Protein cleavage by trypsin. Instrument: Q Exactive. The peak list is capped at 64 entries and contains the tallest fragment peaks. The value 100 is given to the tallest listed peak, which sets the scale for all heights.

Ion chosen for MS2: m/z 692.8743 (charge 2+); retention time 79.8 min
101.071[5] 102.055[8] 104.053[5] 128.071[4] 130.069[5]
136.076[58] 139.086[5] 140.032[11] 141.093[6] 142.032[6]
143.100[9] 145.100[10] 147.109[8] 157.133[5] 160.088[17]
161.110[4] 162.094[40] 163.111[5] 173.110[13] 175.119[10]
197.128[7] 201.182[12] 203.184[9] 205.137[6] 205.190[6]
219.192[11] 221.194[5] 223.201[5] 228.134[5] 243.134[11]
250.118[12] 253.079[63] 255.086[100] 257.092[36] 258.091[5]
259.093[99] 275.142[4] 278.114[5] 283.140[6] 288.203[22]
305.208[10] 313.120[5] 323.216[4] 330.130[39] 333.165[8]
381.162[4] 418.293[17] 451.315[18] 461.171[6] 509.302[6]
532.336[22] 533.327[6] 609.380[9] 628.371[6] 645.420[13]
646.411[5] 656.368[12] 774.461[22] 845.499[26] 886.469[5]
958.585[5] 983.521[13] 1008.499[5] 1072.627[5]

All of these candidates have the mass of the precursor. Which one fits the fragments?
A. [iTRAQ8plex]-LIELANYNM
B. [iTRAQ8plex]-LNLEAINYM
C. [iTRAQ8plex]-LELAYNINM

[iTRAQ8plex]-LNLEAINYM, candidate B. Compare the matched b and y ions: 2 for A, 8 for B and 1 for C.

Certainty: firm
Peaks accounted for: E immonium at 102.055 | M immonium at 104.053 | Y immonium at 136.076 | tag ion at 305.208 | y2 at 313.120 | b1 at 418.293 | b2 at 532.336 | b3 at 645.420 | b4 at 774.461 | b5 at 845.499 | b6 at 958.585 | b7 at 1072.627